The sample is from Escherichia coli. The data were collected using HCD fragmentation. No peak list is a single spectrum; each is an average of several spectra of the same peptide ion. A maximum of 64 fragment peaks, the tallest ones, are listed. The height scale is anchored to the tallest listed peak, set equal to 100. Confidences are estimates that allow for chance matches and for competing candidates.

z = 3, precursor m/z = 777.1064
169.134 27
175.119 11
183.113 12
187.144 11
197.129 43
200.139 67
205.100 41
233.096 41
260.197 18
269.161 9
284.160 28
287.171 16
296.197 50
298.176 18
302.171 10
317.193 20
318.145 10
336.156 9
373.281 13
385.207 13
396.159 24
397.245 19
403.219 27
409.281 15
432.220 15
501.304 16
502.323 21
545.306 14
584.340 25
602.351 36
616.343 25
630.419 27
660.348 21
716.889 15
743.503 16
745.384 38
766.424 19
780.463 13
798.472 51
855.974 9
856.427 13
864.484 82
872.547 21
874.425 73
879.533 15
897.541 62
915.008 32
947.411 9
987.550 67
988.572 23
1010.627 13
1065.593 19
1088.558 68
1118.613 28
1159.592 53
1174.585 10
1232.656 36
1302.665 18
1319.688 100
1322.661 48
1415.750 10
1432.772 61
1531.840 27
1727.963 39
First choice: AKSTLTPVVISNMDEIKELIK
ID confidence: confident
Calculated monoisotopic mass: 2328.2974 Da
Share of listed intensity explained: 66%
Annotation:
mz,ion
169.134,int. PV-CO
183.113,b2-NH3+
187.144,y3++
197.129,int. PV
200.139,b2+
260.197,y2+
269.161,b3-H2O+
284.160,int. STL-H2O
287.171,b3+
296.197,int. PVV
298.176,int. TPV
302.171,int. STL
373.281,y3+
397.245,int. TPVV
403.219,int. STLT
409.281,int. PVVI
501.304,b5+
502.323,y4+
584.340,b6-H2O+
602.351,b6+
630.419,y5+
660.348,y11++
716.889,y12++
743.503,y6+
766.424,y13++
780.463,b8-H2O+
798.472,b8+
855.974,y15-NH3++
864.484,y15++
872.547,y7+
879.533,b9-H2O+
897.541,b9+
915.008,y16++
1010.627,b10+
1065.593,y19++
1118.613,y9+
1232.656,y10+
1302.665,y11-NH3+
1319.688,y11+
1415.750,y12-NH3+
1432.772,y12+
1531.840,y13+
1727.963,y15+